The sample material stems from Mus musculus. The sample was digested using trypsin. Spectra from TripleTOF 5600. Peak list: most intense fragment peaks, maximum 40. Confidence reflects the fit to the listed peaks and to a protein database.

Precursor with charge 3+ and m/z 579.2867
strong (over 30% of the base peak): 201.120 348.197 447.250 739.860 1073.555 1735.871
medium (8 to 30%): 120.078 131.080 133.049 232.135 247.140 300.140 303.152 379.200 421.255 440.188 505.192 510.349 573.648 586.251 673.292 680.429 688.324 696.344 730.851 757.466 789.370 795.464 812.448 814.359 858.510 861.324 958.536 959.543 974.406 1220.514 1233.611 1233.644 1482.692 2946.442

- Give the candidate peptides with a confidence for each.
  SAVSGTC(cam)DYDGLHIIK
ID confidence: confident, 99%
Other candidates: none found

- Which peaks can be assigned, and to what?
  * 739.860 = y13²⁺
* 1073.555 = y9
* 131.080 = a2
* 1233.611 = y10
* 789.370 = y14²⁺
* 510.349 = y4
* 696.344 = y12²⁺
* 673.292 = b13-H2O²⁺
* 730.851 = y13-H2O²⁺
* 958.536 = y8
* 421.255 = GLHI internal
* 795.464 = y7